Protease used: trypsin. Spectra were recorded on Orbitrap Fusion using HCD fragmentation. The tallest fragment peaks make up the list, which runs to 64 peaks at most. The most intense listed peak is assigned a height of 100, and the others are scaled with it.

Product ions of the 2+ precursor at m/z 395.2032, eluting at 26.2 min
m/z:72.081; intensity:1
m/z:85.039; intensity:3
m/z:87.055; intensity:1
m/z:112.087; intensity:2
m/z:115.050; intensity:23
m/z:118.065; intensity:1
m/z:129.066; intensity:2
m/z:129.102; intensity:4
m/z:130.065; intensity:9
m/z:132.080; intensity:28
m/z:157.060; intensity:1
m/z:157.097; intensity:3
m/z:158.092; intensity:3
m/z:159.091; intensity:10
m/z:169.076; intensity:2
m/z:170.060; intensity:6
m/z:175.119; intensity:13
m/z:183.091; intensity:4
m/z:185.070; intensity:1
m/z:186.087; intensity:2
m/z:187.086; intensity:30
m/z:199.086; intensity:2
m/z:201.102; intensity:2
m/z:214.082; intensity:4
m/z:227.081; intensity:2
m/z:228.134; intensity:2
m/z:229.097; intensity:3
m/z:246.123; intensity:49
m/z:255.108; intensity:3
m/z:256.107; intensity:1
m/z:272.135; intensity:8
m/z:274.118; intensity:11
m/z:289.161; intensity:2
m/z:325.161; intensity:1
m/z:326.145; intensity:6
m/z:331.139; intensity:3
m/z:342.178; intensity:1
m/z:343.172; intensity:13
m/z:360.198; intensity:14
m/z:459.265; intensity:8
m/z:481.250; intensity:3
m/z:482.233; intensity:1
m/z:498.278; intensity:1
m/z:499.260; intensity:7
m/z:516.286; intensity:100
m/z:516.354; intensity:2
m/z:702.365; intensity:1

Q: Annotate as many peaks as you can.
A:
ion	m/z
y1+ +R	175.119
y2+ +N	289.161
y3+ +A	360.198
y4+ +V	459.265
y5+ +G	516.286
y6+ +W	702.365
b2+ +SW	274.118
b3+ +G	331.139
y1-NH3+	158.092
y2-NH3+	272.135
y3-NH3+	343.172
y5-NH3+	499.260
b2-H2O+	256.107
a2+	246.123
int GV-CO	129.102
int GV	157.097
int AN	186.087
int GVA	228.134
int GVAN	342.178
imm(V)	72.081
imm(N)	87.055
imm(R-NH3)	112.087
imm(W)	159.091

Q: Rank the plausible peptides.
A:
1. SWGVANR (confidence 99%)

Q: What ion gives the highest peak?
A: For m/z 516.286, the assignment is y5+: the last 5 residues (GVANR), charge 1+.

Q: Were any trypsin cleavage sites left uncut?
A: None present.